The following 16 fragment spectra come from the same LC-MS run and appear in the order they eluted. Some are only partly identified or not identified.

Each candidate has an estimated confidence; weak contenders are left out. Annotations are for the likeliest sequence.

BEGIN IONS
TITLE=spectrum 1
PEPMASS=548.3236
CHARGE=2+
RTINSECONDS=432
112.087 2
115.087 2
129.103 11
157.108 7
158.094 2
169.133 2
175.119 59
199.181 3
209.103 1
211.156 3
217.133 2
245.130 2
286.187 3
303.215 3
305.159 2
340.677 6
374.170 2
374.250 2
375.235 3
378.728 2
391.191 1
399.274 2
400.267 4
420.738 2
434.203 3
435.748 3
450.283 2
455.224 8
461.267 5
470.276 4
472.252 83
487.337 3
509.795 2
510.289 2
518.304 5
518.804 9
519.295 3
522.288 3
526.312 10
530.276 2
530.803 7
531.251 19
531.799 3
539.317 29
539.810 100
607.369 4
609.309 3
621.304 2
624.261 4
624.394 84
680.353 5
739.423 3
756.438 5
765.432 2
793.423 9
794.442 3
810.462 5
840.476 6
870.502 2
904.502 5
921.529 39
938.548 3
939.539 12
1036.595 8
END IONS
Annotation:
112.087: imm. R-NH3
157.108: y1-H2O
158.094: y1-NH3
175.119: y1
209.103: internal-HA
286.187: y2-NH3
303.215: y2
305.159: b5 2+
340.677: b6 2+
399.274: y3-NH3
420.738: y7 2+
450.283: internal-HALK
455.224: b4-NH3
461.267: b8 2+
470.276: y8 2+
472.252: b4
487.337: y4
539.317: prec-H2O 2+
539.810: prec-NH3 2+
607.369: y5-NH3
609.309: b5
624.394: y5
680.353: b6
739.423: y6
840.476: y7
904.502: b8-NH3
921.529: b8
939.539: y8
Putative IDs:
* RVTDHALKR (0.99)
Modified residues: none | Elemental formula: C46H82N18O13 | Monoisotopic mass: 1094.6309 Da | Mass error: +1.6 ppm

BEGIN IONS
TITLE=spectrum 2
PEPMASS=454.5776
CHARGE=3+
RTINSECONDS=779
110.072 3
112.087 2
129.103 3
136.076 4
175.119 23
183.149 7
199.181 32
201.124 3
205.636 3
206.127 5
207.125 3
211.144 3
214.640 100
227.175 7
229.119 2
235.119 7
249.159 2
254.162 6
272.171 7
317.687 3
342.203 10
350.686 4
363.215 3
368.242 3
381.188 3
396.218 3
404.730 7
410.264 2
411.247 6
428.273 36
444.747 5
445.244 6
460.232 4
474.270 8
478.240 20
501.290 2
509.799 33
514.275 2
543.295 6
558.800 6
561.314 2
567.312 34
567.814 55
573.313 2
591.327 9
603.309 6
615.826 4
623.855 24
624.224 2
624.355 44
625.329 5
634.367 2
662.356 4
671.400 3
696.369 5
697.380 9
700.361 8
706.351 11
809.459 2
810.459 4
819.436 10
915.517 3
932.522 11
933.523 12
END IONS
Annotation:
112.087: imm. R-NH3
136.076: imm. Y
175.119: y1
249.159: a2
350.686: y6 2+
474.270: y4
543.295: y9 2+
561.314: b4
603.309: y5
634.367: a5
662.356: b5
700.361: y6
Putative IDs:
* LYRQTPEGIER (0.90)
Modified residues: none | Elemental formula: C59H96N18O19 | Monoisotopic mass: 1360.7099 Da | Mass error: +0.8 ppm

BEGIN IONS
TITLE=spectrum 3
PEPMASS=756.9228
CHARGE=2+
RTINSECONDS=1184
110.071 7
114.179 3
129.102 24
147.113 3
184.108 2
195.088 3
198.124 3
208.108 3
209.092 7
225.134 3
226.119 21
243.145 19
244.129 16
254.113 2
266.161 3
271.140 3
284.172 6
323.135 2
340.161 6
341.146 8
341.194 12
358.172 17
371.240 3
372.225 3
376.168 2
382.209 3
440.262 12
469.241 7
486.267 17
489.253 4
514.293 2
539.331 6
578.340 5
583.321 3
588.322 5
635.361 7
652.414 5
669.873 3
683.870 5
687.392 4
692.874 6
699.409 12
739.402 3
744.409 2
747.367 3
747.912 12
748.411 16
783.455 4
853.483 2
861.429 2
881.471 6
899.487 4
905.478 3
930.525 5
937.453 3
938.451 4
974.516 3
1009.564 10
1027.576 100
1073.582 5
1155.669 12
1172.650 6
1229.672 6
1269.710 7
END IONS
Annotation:
110.071: imm. H
129.102: y1-H2O
147.113: y1
195.088: internal-GH
226.119: b2-H2O
243.145: internal-KN
244.129: b2
266.161: y2-H2O
284.172: y2
340.161: b3-H2O
341.146: b3-NH3
341.194: y3
358.172: b3
371.240: internal-KNK
376.168: internal-PFM
440.262: y4
469.241: b4-NH3
486.267: b4
489.253: internal-PFML
514.293: y9 2+
539.331: y5
578.340: y10 2+
583.321: b5
588.322: internal-PFMLV
635.361: y11 2+
652.414: y6
683.870: b12 2+
687.392: internal-PFMLVV
699.409: y12 2+
747.912: prec-H2O 2+
748.411: prec-NH3 2+
783.455: y7
861.429: b7
930.525: y8
974.516: b8
1027.576: y9
1073.582: b9
1155.669: y10
1172.650: b10
1229.672: b11
1269.710: y11
Putative IDs:
* DKNKPFMLVVGHK (0.99)
Modified residues: none | Elemental formula: C69H113N19O17S | Monoisotopic mass: 1511.8283 Da | Mass error: +1.8 ppm

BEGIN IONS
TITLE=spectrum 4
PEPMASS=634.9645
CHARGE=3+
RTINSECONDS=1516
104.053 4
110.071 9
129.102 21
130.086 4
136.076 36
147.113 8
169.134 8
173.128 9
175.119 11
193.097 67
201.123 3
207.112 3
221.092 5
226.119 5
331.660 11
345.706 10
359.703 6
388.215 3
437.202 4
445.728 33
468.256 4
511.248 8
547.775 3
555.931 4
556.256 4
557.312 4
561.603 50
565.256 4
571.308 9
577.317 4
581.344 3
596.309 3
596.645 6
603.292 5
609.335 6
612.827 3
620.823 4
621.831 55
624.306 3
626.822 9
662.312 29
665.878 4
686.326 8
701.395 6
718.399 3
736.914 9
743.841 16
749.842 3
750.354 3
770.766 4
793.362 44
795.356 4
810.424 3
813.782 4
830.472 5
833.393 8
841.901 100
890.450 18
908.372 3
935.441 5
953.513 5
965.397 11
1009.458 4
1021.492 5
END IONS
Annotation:
104.053: imm. M
110.071: imm. H
136.076: imm. Y
175.119: y1
193.097: a2
221.092: b2
226.119: internal-PQ
331.660: y5 2+
437.202: y3
468.256: internal-PVDR
561.603: y14 3+
565.256: y4
581.344: internal-PVDRL
662.312: y5
686.326: y11 2+
718.399: internal-PVDRLH
743.841: y12 2+
833.393: y14-NH3 2+
841.901: y14 2+
908.372: y7
965.397: y8
Putative IDs:
* GYPVDRLHGDMPQMMR (0.99)
Modified residues: none | Elemental formula: C80H127N25O23S3 | Monoisotopic mass: 1901.8699 Da | Mass error: +0.9 ppm

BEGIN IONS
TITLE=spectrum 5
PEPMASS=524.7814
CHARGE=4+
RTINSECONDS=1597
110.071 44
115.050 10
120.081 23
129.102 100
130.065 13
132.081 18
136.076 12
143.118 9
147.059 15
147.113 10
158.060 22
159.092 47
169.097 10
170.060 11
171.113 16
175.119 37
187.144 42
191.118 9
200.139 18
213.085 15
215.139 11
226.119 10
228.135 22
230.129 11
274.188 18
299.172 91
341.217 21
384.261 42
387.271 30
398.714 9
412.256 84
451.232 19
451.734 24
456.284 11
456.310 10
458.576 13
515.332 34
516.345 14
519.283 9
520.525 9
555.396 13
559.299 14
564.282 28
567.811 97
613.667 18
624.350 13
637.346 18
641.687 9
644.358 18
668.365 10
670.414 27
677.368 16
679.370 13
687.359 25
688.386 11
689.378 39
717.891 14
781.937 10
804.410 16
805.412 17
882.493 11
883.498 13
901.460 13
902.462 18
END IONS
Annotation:
120.081: imm. F
129.102: y1-H2O
147.113: y1
159.092: imm. W
230.129: a2
520.525: prec-NH3 4+
564.282: y5
613.667: y16 3+
637.346: y17 3+
644.358: y12 2+
677.368: y6
717.891: y13 2+
781.937: y14 2+
901.460: b16-NH3 2+
Putative IDs:
* WAFEKFPKAADKLGTQMK (0.90)
Modified residues: none | Elemental formula: C98H150N24O25S | Monoisotopic mass: 2095.0925 Da | Mass error: +1.9 ppm

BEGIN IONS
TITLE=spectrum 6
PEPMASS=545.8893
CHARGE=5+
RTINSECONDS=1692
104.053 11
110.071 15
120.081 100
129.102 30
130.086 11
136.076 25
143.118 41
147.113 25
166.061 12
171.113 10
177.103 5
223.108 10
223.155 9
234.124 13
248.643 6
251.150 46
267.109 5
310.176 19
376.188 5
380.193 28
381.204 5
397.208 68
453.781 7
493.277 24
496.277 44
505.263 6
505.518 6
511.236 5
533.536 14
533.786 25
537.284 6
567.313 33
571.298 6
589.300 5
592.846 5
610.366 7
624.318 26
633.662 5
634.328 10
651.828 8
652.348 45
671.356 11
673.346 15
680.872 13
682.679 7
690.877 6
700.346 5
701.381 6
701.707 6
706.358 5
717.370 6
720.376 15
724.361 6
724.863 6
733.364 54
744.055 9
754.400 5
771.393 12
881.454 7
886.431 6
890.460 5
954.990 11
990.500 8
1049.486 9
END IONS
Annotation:
104.053: imm. M
110.071: imm. H
120.081: imm. F
129.102: y1-H2O
130.086: y1-NH3
136.076: imm. Y
143.118: internal-AV-CO
147.113: y1
171.113: internal-AV
223.155: a2
248.643: y4 2+
251.150: b2
267.109: internal-HE
310.176: y2
380.193: b3
397.208: y3
493.277: b4
496.277: y4
511.236: internal-HELM
567.313: y5
589.300: y10 2+
610.366: internal-PDRKL
624.318: b5
634.328: b10 2+
652.348: b16 3+
671.356: b17 3+
673.346: y12 2+
690.877: b11 2+
701.381: y18 3+
720.376: b18 3+
744.055: b19 3+
771.393: b6
886.431: y8
1049.486: y9
Putative IDs:
* LHELMFPDRKLPAKYDGFAVSYK (0.99)
Modified residues: none | Elemental formula: C128H193N31O33S | Monoisotopic mass: 2724.4098 Da | Mass error: +0.1 ppm

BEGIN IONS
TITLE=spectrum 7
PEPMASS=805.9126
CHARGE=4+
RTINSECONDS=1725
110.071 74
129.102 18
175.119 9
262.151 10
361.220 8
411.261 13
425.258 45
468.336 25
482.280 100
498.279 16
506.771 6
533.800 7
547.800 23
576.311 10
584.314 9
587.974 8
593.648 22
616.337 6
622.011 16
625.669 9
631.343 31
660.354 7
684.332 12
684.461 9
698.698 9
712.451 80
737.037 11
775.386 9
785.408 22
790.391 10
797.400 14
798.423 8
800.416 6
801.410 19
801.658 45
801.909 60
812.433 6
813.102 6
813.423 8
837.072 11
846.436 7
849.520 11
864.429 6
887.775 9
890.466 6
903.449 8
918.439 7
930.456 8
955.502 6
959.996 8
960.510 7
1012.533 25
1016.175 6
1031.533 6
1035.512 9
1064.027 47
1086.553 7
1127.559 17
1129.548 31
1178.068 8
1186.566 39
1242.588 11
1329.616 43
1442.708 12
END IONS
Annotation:
110.071: imm. H
175.119: y1
262.151: y2
361.220: y3
425.258: b7 2+
482.280: b8 2+
498.279: y4
506.771: y9 2+
547.800: b9 2+
576.311: b10 2+
593.648: b16 3+
631.343: b17 3+
660.354: b18 3+
698.698: b19 3+
712.451: b6
737.037: b20 3+
785.408: y6
790.391: y14 2+
801.410: prec-H2O 4+
801.658: prec-NH3 4+
801.909: prec-NH3 4+ M+1
812.433: b15-H2O 2+
837.072: y23 3+
846.436: b24 3+
918.439: y25 3+
1012.533: y9
1016.175: b28 3+
1035.512: y19 2+
1064.027: y20 2+
1127.559: y10
1129.548: y21 2+
1186.566: y22 2+
1242.588: y11
1329.616: y12
1442.708: y13
Putative IDs:
* RVIVPFHNMGGGTKFHISDDGGLTWHVSR (0.99)
Modified residues: none | Elemental formula: C144H218N44O39S | Monoisotopic mass: 3219.6149 Da | Mass error: +2.0 ppm

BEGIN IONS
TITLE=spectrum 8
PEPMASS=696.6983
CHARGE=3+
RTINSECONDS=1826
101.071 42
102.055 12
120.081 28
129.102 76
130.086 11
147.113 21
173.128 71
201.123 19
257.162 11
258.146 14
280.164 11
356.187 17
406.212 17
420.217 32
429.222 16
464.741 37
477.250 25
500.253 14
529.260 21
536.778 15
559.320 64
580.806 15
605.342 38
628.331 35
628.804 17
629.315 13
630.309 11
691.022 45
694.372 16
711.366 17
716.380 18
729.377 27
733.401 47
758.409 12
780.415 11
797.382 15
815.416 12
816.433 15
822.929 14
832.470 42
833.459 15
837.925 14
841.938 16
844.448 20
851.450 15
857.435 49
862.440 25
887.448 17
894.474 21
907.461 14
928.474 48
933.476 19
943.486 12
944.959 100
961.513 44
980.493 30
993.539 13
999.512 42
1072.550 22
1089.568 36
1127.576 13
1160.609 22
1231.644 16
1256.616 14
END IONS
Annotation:
101.071: imm. Q
102.055: imm. E
129.102: y1-H2O
130.086: y1-NH3
147.113: y1
173.128: internal-VT-CO
201.123: internal-VT
257.162: y2-H2O
258.146: y2-NH3
356.187: b7-H2O 2+
406.212: y3
420.217: b8-H2O 2+
429.222: b8 2+
464.741: b9 2+
477.250: y4
500.253: b10 2+
529.260: b5
536.778: y9-NH3 2+
580.806: y10 2+
605.342: y5
628.331: b6
628.804: b12 2+
691.022: prec-NH3 3+
711.366: b7-H2O
716.380: y6-NH3
729.377: b7
733.401: y6
780.415: y14 2+
832.470: y7
837.925: y15 2+
841.938: b16 2+
857.435: b8
894.474: y16 2+
907.461: b17 2+
928.474: b9
961.513: y8
980.493: y18 2+
999.512: b10
1072.550: y9-NH3
1089.568: y9
1127.576: b11
1160.609: y10
1231.644: y11
1256.616: b12
Putative IDs:
* KGDIDVTQAAQEVQKAMQK (0.99)
Modified residues: none | Elemental formula: C87H150N26O31S | Monoisotopic mass: 2087.0681 Da | Mass error: +2.4 ppm
Probable second peptide in the scan: ARLTYQEAFAMLKGNDKGEVPSTVR/4 at m/z 696.12, with y5 559.320, y8 844.448, b7 862.440, b8 933.476

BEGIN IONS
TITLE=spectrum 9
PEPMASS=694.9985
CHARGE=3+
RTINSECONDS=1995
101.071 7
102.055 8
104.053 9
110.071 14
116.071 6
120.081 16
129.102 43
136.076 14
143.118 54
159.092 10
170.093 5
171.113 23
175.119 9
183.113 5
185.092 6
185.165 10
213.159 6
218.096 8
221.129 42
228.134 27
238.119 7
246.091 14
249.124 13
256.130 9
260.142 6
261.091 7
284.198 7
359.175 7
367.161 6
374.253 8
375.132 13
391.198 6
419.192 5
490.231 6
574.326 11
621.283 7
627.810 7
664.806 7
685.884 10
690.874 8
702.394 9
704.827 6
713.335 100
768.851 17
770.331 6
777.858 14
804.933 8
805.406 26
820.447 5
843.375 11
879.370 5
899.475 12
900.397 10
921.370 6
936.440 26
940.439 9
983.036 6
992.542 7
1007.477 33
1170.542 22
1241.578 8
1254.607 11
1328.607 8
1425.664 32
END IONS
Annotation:
101.071: imm. Q
102.055: imm. E
104.053: imm. M
129.102: y1-H2O
136.076: imm. Y
143.118: a2
171.113: b2
185.092: internal-PS
218.096: internal-NM-CO
228.134: internal-LN
238.119: internal-PSA-H2O
246.091: internal-NM
256.130: internal-PSA
261.091: internal-ME
284.198: b3
359.175: internal-LNM
374.253: y3
375.132: internal-NME
419.192: internal-PSAY
490.231: internal-PSAYA
574.326: y5
664.806: y12 2+
702.394: y6
704.827: y13-NH3 2+
713.335: y13 2+
768.851: y14-H2O 2+
777.858: y14 2+
805.406: y7
843.375: y15 2+
900.397: y16 2+
936.440: y8
1007.477: y9
1170.542: y10
1241.578: y11
1328.607: y12
1425.664: y13
Putative IDs:
* GILNMEPSAYAMCQAEARK (0.99)
Modified residues: none | Elemental formula: C87H143N25O28S3 | Monoisotopic mass: 2081.9697 Da | Mass error: +1.9 ppm

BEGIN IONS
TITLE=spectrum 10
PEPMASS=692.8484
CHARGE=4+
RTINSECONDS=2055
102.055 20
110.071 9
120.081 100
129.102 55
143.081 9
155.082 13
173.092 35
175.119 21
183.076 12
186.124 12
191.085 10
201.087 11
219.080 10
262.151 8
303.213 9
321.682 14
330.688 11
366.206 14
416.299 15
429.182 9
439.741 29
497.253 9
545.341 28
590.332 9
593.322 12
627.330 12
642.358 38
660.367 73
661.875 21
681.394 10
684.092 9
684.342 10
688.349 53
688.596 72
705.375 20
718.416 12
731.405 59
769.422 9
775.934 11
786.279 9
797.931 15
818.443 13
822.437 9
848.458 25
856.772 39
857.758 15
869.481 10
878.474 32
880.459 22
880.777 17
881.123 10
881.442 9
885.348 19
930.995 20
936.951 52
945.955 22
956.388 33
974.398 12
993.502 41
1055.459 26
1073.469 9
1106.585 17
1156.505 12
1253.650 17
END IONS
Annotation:
102.055: a1
120.081: imm. F
173.092: a2
175.119: y1
183.076: b2-H2O
186.124: internal-GK
201.087: b2
303.213: y2
321.682: y5-H2O 2+
330.688: y5 2+
366.206: y6 2+
416.299: y3
439.741: y7 2+
497.253: y8 2+
545.341: y4
627.330: y10 2+
642.358: y5-H2O
660.367: y5
688.349: prec-H2O 4+
688.596: prec-NH3 4+
705.375: y12 2+
731.405: y6
769.422: y13 2+
786.279: b8-H2O
797.931: y14 2+
822.437: y23 3+
848.458: y15 2+
856.772: y24 3+
878.474: y7
885.348: b9-H2O
936.951: b19-H2O 2+
945.955: b19 2+
956.388: b10-H2O
974.398: b10
993.502: y8
1055.459: b11-H2O
1073.469: b11
1106.585: y9
1156.505: b12-H2O
1253.650: y10
Putative IDs:
* EACDDGRGVAVTGKGVFLDFADEIKR (0.99)
Modified residues: none | Elemental formula: C119H190N34O40S | Monoisotopic mass: 2767.3599 Da | Mass error: +1.6 ppm

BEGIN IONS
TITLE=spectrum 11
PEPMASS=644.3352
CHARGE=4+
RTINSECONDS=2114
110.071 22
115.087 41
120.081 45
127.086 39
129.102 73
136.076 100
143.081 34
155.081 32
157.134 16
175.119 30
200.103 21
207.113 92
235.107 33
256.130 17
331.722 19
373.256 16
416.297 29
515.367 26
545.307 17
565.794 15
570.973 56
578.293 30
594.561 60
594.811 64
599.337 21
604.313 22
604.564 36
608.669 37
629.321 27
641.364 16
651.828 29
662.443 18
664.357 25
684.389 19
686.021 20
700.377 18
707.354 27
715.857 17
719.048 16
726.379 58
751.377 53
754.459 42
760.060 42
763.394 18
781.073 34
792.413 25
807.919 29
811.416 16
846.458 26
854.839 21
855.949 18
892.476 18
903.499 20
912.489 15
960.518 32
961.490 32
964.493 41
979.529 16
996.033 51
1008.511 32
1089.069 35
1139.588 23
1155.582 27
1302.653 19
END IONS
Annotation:
115.087: a2
120.081: imm. F
143.081: b2
175.119: y1
200.103: b3
256.130: internal-GPT
331.722: y5 2+
416.297: y3
515.367: y4
594.561: y21 4+
594.811: y21 4+ M+1
664.357: y17 3+
726.379: y19 3+
760.060: y20 3+
792.413: y21 3+
811.416: y22 3+
846.458: y14 2+
960.518: y16 2+
979.529: y8
996.033: y17 2+
1089.069: y19 2+
1139.588: y20 2+
Putative IDs:
* AAGPTGEADIIRSLNESDDFVLKR (0.99)
Modified residues: none | Elemental formula: C110H180N32O39 | Monoisotopic mass: 2573.3085 Da | Mass error: +1.2 ppm
Probable second peptide in the scan: GNAAIAQFFGDKYGDVVR/3 at m/z 643.33, with y3 373.256, y5 545.307, y9 1008.511, y10 1155.582, y11 1302.653

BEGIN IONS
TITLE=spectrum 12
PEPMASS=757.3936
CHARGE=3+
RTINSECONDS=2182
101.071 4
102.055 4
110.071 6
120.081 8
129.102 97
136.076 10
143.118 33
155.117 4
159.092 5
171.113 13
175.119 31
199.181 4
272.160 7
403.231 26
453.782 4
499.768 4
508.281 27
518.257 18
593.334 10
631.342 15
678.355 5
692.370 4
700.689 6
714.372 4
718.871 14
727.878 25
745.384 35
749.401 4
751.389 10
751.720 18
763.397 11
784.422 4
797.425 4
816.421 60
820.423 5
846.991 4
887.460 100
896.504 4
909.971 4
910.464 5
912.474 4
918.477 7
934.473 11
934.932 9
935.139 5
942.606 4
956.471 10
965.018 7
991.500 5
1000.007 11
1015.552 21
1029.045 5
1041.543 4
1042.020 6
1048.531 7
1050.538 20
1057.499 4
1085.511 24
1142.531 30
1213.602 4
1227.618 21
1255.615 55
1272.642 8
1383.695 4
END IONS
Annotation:
102.055: imm. E
120.081: imm. F
136.076: imm. Y
143.118: a2
171.113: b2
175.119: y1
272.160: b3
403.231: y3
499.768: y9-NH3 2+
508.281: y9 2+
518.257: y4
593.334: y11 2+
631.342: y5
678.355: b6
700.689: y18 3+
714.372: y13-H2O 2+
718.871: b13-H2O 2+
727.878: b13 2+
745.384: y6
751.389: prec-H2O 3+
751.720: prec-NH3 3+
763.397: b14 2+
816.421: y7
820.423: b15 2+
887.460: y8
909.971: y16-NH3 2+
910.464: y16-NH3 2+ M+1
918.477: y16 2+
934.473: b17 2+
956.471: b8
991.500: y17-NH3 2+
1000.007: y17 2+
1015.552: y9
1042.020: y18-NH3 2+
1048.531: b19 2+
1050.538: y18 2+
1085.511: b9
1142.531: b10
1227.618: a11
1255.615: b11
Putative IDs:
* GLTYSRFMEGLKAANIDLDR (0.99)
Modified residues: none | Elemental formula: C99H160N28O31S | Monoisotopic mass: 2269.1525 Da | Mass error: +2.8 ppm

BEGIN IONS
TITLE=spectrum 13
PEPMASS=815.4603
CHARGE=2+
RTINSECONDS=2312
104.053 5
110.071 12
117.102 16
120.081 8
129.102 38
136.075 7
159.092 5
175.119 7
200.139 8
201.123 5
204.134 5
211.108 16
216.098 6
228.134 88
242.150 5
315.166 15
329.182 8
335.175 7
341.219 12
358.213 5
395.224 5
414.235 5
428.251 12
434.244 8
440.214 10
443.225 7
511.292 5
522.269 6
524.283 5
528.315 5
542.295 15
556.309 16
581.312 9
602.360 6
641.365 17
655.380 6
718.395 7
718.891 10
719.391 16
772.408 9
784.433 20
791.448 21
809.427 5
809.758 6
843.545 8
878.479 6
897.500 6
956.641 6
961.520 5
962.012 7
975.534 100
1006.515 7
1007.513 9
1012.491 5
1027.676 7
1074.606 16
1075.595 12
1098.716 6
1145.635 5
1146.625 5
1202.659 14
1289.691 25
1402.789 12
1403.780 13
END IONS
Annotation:
104.053: imm. M
120.081: imm. F
129.102: y1-H2O
200.139: a2
201.123: internal-IS
204.134: y2
211.108: b2-NH3
216.098: internal-SGA
228.134: b2
242.150: internal-QI
315.166: internal-SGAV
329.182: internal-QIS
335.175: y3
341.219: b3
358.213: internal-PLF
428.251: b4
434.244: y4
528.315: a6
542.295: internal-PSPLF
556.309: b6
581.312: y5
641.365: internal-PSPLFV
655.380: b7
791.448: y7
878.479: y8
975.534: y9
1074.606: y10
1145.635: y11
1202.659: y12
1289.691: y13
1402.789: y14
Putative IDs:
* VQISGAVPSPLFVMGK (0.99)
Modified residues: none | Elemental formula: C75H124N18O20S | Monoisotopic mass: 1628.8960 Da | Mass error: +6.2 ppm

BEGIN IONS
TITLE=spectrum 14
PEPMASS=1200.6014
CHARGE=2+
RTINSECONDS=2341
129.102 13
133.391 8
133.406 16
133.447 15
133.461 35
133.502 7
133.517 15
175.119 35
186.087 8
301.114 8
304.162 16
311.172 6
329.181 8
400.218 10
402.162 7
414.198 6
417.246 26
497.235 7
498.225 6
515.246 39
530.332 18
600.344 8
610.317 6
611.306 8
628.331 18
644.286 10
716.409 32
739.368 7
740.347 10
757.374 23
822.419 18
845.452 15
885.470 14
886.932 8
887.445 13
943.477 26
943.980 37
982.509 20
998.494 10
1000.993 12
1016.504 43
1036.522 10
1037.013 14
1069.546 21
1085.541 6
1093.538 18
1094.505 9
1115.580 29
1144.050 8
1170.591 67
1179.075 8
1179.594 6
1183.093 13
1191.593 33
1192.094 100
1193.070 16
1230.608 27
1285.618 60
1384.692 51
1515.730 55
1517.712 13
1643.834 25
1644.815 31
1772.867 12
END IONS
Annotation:
175.119: y1
186.087: internal-NA
301.114: internal-NAD
304.162: y2
311.172: b3-H2O
329.181: b3
400.218: b4
402.162: internal-TNAD
414.198: internal-NADL
417.246: y3
497.235: b5-H2O
498.225: b5-NH3
515.246: b5
530.332: y4
610.317: b6-H2O
611.306: b6-NH3
628.331: b6
716.409: y5
739.368: b7-H2O
740.347: b7-NH3
757.374: b7
822.419: y13 2+
845.452: y6
885.470: b8
886.932: y14 2+
943.477: y15 2+
943.980: y15 2+ M+1
982.509: y7
998.494: b9-H2O
1000.993: y16 2+
1016.504: b9
1036.522: y17 2+
1069.546: y8
1093.538: y18 2+
1115.580: b10
1144.050: y19 2+
1170.591: y9
1191.593: prec-H2O 2+
1192.094: prec-NH3 2+
1230.608: b11
1285.618: y10
1384.692: y11
1515.730: y12
1643.834: y13
1772.867: y14
Putative IDs:
* LTNADLEKMVDTSHEWIIER (0.99)
Modified residues: none | Elemental formula: C104H166N28O35S | Monoisotopic mass: 2399.1791 Da | Mass error: +3.8 ppm

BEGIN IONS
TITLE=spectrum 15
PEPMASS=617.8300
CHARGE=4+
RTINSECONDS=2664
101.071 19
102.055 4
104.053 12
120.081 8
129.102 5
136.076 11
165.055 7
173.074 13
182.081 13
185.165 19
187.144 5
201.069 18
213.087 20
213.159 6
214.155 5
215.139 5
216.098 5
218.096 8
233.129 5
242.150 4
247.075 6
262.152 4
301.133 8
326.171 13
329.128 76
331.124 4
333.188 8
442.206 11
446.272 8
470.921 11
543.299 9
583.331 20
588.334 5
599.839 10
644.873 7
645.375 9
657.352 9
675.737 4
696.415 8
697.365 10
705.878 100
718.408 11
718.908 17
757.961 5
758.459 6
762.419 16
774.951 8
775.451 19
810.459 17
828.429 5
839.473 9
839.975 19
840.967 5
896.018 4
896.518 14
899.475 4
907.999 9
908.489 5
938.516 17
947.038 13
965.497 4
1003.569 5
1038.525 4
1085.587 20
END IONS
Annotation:
136.076: imm. Y
182.081: y1
185.165: a2
213.159: b2
442.206: y3
1085.587: b10
Putative IDs:
* VLDCDIANLKKLWKDGLTPYY (0.60)

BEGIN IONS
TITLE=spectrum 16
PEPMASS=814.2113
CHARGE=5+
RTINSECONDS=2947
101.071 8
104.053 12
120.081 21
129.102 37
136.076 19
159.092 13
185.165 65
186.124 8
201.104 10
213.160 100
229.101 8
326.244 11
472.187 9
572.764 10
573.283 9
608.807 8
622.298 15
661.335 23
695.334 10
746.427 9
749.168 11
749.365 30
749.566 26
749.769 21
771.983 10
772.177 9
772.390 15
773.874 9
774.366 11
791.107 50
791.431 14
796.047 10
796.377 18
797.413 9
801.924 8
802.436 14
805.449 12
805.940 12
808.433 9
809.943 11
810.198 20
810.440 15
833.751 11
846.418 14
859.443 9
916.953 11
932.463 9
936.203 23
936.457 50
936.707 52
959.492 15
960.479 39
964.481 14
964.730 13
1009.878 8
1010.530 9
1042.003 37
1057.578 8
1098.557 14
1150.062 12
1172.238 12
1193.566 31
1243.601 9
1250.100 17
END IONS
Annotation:
101.071: imm. Q
104.053: imm. M
120.081: imm. F
129.102: y1-H2O
136.076: imm. Y
159.092: imm. W
185.165: a2
186.124: internal-GK
201.104: internal-PM-CO
213.160: b2
229.101: internal-PM
326.244: b3
472.187: internal-PMNE
661.335: y6
749.168: y34 5+
749.365: y34 5+ M+1
749.566: y34 5+ M+2
749.769: y34 5+ M+3
796.047: y22 3+
796.377: y22 3+ M+1
797.413: b7
801.924: y15 2+
833.751: y23 3+
846.418: y8
859.443: y16 2+
916.953: y17 2+
959.492: y9
960.479: y18 2+
1042.003: y19 2+
1098.557: b10
1150.062: y21 2+
1193.566: y22 2+
1250.100: y23 2+
Putative IDs:
* LVIPMNEGPFGKWVISCIYSDDGGKSWKLGQPTANMK (0.90)
Modified residues: none | Elemental formula: C184H284N46O52S3 | Monoisotopic mass: 4066.0155 Da | Mass error: +1.1 ppm

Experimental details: Taxonomy: Akkermansia muciniphila ATCC BAA-835. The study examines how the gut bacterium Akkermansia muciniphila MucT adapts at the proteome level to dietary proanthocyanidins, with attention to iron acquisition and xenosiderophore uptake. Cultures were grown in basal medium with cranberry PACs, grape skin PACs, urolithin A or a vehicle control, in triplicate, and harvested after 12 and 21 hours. Sample conditions: strain: MucT (ATCC BAA-835); material: cells; medium: basal medium; treatment: vehicle control; time: 21 h. Peptides were produced with trypsin as the protease. Spectra from Orbitrap Exploris 480, fragmentation method HCD.